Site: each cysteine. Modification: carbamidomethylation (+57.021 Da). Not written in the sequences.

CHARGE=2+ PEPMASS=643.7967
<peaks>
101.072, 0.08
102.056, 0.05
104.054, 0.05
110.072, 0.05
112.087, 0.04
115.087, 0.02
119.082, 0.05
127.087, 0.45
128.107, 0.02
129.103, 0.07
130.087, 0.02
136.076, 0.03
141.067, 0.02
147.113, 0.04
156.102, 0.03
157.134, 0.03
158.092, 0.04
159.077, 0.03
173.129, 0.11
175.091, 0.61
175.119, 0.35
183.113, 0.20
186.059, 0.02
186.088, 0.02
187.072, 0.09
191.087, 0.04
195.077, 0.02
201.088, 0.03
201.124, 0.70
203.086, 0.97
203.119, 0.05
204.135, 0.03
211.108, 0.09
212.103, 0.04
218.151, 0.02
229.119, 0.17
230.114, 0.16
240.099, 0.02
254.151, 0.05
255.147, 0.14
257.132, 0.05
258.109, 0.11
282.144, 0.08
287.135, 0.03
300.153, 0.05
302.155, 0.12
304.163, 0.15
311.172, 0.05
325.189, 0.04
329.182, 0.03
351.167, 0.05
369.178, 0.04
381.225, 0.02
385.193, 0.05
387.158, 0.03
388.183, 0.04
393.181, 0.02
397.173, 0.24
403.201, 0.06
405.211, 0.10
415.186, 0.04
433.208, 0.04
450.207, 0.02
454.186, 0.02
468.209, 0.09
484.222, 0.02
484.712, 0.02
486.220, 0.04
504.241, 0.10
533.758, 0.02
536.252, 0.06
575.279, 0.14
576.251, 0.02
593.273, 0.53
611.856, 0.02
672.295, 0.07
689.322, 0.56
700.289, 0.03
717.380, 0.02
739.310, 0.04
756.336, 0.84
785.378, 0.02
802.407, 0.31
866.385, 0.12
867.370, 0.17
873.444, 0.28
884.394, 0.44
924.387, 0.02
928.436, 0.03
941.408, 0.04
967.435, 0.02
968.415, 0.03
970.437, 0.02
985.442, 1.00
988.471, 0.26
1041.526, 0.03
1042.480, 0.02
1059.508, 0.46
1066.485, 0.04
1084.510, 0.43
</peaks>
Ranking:
  AMVTQYGMTER - almost certain
Mods: none; Elemental formula: C53H87N15O18S2; Theoretical neutral mass: 1285.5795 Da; Mass error: -0.5 ppm; Cleavages seen: 9 of 10; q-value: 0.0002; Organism: Streptomyces rimosus; Residues whose order the peaks leave open: A1-M2
Matched peaks: y1 at 175.12, y2 at 304.16, y3 at 405.21, y4 at 536.25, y5 at 593.27, y6 at 756.34, y7 at 884.39, y8 at 985.44, y9 at 1084.51, b2 at 203.09, b3 at 302.16, b4 at 403.20, y1-17 at 158.09, y2-17 at 287.14, y3-17 at 388.18, y5-17 at 576.25, y6-17 at 739.31, y7-18 at 866.39, y7-17 at 867.37, y8-18 at 967.44, y8-17 at 968.42, y8-18^2+ at 484.22, y8-17^2+ at 484.71, y9-18^2+ at 533.76, b4-18 at 385.19, a2 at 175.09, internal-VT-28 at 173.13, internal-VT-18 at 183.11, internal-VT at 201.12, internal-TQ-18 at 212.10, internal-TQ at 230.11, internal-VTQ-18 at 311.17, internal-VTQ at 329.18, internal-TQY at 393.18, imm(Q) at 101.07, imm(E) at 102.06, imm(M) at 104.05, imm(R-17) at 112.09, imm(Y) at 136.08

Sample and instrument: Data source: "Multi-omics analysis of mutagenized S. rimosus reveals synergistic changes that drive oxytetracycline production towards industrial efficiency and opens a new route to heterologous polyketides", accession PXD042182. Organism(s): Streptomyces rimosus subsp. rimosus. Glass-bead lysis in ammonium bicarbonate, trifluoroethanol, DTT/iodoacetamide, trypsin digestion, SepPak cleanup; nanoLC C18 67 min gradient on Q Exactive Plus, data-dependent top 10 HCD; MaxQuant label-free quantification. Sample details: material: cells. Enzymatic digestion was performed using trypsin. The software merged each recognised isotope cluster into one peak at charge 1.